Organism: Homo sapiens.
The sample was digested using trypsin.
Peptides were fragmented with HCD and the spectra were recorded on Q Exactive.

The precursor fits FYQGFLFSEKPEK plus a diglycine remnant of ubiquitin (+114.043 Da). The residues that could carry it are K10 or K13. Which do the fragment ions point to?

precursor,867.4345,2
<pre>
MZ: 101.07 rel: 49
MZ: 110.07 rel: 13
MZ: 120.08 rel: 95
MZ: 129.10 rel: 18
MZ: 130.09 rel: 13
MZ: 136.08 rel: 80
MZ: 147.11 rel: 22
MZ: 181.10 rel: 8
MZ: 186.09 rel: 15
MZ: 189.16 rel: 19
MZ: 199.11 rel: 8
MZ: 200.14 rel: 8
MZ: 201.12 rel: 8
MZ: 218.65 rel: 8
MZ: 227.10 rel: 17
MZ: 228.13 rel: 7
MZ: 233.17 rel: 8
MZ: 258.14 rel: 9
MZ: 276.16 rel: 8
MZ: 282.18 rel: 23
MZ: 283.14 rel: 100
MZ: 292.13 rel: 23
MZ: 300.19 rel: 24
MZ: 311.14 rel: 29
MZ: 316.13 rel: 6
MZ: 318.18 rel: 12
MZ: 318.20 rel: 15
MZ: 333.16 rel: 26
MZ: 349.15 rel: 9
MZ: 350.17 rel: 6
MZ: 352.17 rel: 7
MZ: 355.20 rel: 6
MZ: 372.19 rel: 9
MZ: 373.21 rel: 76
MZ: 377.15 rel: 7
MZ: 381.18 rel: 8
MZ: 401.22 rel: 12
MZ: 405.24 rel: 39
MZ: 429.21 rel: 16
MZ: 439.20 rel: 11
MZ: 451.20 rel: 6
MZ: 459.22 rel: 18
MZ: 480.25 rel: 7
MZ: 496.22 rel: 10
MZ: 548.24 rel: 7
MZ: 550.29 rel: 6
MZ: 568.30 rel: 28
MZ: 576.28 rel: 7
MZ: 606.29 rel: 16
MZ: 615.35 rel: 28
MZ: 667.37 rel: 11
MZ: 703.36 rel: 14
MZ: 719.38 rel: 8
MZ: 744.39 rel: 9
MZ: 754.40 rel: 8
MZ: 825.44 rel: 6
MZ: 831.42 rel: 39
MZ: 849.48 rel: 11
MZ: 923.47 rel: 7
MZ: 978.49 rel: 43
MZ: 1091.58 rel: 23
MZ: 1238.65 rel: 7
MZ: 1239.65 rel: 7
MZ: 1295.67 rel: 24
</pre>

Fits K10, not K13: y1 at 147.11, y2 at 276.16 and y3 at 373.21. Modified at K10: FYQGFLFSEK(+114.04)PEK.

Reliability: very strong
Interpreted peaks: [(147.11, "y1"), (276.16, "y2"), (373.21, "y3"), (615.35, "y4"), (744.39, "y5"), (831.42, "y6"), (978.49, "y7"), (1091.58, "y8"), (1238.65, "y9"), (1295.67, "y10"), (311.14, "b2"), (439.20, "b3"), (496.22, "b4"), (129.10, "y1-18"), (130.09, "y1-17"), (258.14, "y2-18"), (355.20, "y3-18"), (703.36, "y11-18^2"), (283.14, "a2"), (186.09, "int(QG)"), (199.11, "int(PE-28)"), (227.10, "int(PE)"), (292.13, "int(YQ)"), (318.18, "int(GFL)"), (333.16, "int(QGF)"), (349.15, "int(YQG)"), (372.19, "int(EK(+114.04))"), (459.22, "int(SEK(+114.04))"), (606.29, "int(FSEK(+114.04))"), (101.07, "imm(Q)"), (120.08, "imm(F)"), (136.08, "imm(Y)"), (1239.65, "y9 13C")]